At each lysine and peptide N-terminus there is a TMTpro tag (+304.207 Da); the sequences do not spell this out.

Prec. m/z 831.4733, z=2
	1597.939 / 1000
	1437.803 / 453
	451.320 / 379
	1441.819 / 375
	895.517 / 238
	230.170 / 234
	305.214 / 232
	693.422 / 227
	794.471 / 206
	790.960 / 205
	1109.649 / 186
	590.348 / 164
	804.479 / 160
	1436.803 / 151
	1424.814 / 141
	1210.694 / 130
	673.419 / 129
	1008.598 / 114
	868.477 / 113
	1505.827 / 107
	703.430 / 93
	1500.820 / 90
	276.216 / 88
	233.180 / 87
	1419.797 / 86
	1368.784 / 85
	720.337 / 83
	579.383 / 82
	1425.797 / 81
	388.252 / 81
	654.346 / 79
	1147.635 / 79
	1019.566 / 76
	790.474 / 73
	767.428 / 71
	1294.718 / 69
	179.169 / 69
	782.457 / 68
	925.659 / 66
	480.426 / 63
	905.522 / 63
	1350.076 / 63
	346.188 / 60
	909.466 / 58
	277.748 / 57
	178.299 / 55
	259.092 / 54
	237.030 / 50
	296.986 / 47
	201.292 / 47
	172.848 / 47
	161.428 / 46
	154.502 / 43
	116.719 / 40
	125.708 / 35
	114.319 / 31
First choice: M(+15.99)TTLTTNQK
Est. probability: 0.99
Competing matches: none
Modifications: oxidation on M1; Elemental formula: C58[13C]14H126N14[15N]4O23S; Theoretical neutral mass: 1660.9315 Da; Matched intensity: 37%; Backbone bonds with an ion: 8 of 8; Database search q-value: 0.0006; Cleavage: one end was not made by the enzyme; Order taken from the database: none
Fragment ions:
  451.320 y1
  579.383 y2
  693.422 y3
  794.471 y4
  895.517 y5
  1008.598 y6
  1109.649 y7
  1210.694 y8
  654.346 b3
  767.428 b4
  868.477 b5
  590.348 b3-64
  703.430 b4-64
  804.479 b5-64
  905.522 b6-64
  1019.566 b7-64
  1147.635 b8-64
  305.214 whole tag

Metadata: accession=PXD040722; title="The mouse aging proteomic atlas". The sample originates from Mus musculus. Sample conditions: strain: C57BL/6J; genotype: wild type; mixed in run: ages 6, 15, 24 and 30 months. Proteins were subjected to digestion with trypsin. Tandem mass spectra were obtained on Orbitrap Fusion Lumos.